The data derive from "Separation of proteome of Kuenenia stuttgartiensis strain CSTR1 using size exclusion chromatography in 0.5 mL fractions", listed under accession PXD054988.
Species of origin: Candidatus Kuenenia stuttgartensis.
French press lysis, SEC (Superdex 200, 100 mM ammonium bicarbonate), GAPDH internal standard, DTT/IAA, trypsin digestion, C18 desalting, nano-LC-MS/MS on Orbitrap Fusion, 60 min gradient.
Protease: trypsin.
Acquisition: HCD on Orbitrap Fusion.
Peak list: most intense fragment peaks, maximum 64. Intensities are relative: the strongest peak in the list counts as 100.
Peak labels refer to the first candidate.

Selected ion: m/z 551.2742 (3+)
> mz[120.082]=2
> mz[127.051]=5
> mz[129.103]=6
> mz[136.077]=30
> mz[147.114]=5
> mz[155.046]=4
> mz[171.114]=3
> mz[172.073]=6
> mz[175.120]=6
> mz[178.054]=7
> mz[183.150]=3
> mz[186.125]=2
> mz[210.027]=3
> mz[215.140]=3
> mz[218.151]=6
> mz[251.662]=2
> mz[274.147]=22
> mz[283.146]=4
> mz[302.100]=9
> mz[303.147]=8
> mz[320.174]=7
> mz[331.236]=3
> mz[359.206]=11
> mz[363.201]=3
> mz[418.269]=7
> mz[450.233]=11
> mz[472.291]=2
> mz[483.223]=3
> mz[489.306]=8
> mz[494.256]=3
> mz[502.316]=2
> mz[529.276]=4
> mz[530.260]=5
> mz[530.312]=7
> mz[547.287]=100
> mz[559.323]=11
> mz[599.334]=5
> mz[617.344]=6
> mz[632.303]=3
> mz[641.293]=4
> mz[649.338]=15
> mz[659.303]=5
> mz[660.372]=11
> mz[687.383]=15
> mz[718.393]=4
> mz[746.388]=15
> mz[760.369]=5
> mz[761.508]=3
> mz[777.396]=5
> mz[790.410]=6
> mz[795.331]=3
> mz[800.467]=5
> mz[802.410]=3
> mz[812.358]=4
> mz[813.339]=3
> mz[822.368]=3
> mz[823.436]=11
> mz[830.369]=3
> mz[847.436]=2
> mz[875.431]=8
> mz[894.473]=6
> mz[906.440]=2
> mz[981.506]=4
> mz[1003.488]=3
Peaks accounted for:
imm. Y	136.077
b6	746.388
y6	649.338
y5	489.306
b7	875.431
b2-NH3	303.147
b4	530.312
b2	320.174
y4	418.269
y1-H2O	129.103
y2	218.151
b5	617.344
y1	147.114
y7-NH3	760.369
b5-H2O	599.334
y7	777.396
a6	718.393
b8	1003.488
y3	331.236
a7	847.436
a4	502.316
y8	906.440
Plausible peptides:
  YRPLSEEQC[Carbamidomethyl]ASLAK, confident
PTMs: carbamidomethylation on C9
Theoretical neutral mass: 1650.8036 Da
Precursor error: -1.7 ppm
Intensity explained: 32%
Bond coverage: 11 of 13
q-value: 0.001
Measured neutral mass: 1650.801 Da
Peptide ends: one end was not made by the enzyme
Order not shown by the fragments: Y1-R2, P3-L4